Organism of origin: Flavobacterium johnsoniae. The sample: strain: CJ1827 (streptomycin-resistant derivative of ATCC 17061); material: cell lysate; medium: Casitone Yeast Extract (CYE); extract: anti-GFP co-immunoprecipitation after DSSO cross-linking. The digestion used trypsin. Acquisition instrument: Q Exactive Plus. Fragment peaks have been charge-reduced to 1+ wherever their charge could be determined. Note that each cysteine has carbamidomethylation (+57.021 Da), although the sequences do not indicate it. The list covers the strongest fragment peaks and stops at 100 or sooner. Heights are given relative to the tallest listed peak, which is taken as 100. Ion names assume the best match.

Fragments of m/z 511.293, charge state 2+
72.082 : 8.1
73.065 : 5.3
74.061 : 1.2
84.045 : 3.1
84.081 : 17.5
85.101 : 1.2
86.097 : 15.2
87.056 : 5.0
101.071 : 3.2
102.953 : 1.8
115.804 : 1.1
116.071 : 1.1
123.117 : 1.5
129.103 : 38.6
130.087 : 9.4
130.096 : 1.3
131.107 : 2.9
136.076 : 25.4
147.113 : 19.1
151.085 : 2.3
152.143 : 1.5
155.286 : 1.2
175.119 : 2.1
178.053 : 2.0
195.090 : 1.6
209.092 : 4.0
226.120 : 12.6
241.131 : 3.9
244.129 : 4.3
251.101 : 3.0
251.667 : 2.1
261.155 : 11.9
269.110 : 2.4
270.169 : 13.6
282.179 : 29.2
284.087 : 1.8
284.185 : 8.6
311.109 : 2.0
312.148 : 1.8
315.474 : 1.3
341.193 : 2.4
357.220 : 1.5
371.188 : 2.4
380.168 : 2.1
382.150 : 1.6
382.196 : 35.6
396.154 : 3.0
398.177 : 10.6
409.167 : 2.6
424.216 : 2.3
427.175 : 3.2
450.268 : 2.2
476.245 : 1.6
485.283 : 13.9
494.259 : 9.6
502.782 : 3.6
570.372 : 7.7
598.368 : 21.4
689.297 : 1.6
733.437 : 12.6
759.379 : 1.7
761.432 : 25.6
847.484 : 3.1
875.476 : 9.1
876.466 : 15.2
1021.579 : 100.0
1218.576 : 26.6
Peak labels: 72.082 imm V | 74.061 a1 | 84.045 imm Q-NH3 | 84.081 imm K-NH3 | 86.097 imm L/I | 87.056 imm N | 101.071 imm Q | 129.103 y1-H2O | 130.087 y1-NH3 | 136.076 imm Y | 147.113 y1 | 241.131 b2-NH3 | 244.129 y2-NH3 | 261.155 y2 | 357.220 b3 | 424.216 y3 | 485.283 b4 | 502.782 p-NH3^2 | 570.372 a5 | 598.368 b5 | 733.437 a6 | 761.432 b6 | 847.484 a7 | 875.476 b7 | 1021.579 p
ID: TRVQLYNK (confidence 0.99)
Chemical formula: C45H76N14O13
Share of listed intensity explained: 61%
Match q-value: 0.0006
Protein match: Dipeptidyl-peptidase-4 (SAMN05444388_101522, A0A1M5GQZ5)
Order not shown by the fragments: T1-V3